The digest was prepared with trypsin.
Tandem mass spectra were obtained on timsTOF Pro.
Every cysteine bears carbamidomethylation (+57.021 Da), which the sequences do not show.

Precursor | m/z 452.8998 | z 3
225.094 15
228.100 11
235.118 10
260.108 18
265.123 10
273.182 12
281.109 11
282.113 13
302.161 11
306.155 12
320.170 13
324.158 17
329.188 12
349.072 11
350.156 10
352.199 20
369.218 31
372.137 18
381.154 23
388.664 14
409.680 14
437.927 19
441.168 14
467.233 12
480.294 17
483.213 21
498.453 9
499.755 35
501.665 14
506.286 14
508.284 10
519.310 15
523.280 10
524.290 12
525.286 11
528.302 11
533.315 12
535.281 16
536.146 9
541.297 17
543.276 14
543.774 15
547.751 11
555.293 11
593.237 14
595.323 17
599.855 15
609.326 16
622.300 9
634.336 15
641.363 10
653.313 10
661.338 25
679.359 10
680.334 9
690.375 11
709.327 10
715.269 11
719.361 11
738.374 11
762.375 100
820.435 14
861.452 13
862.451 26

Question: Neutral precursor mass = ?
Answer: Subtract 1.00728 from the m/z and multiply the result by 3: 1355.678 Da.

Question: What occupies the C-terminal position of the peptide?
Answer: R, arginine.

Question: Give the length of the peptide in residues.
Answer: 12 amino acid residues.

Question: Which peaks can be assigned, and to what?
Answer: y3-NH3 (352.199), y3 (369.218), y8²⁺ (499.755), b10²⁺ (543.276), b10²⁺+i (543.774), b6 (595.323), y11-H2O²⁺ (634.336), y5 (661.338), y6 (762.375), y7 (861.452)

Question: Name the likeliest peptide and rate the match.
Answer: ASISHVTEYPPR
Match probability: 99%

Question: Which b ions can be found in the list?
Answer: b6 and b10.

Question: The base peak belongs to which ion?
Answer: m/z 762.375 is y6: the last 6 residues (TEYPPR), charge 1+.

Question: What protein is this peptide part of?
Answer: DUF2125 domain-containing protein (CCNA_02304, A0A0H3CBR5), residues 139 to 150.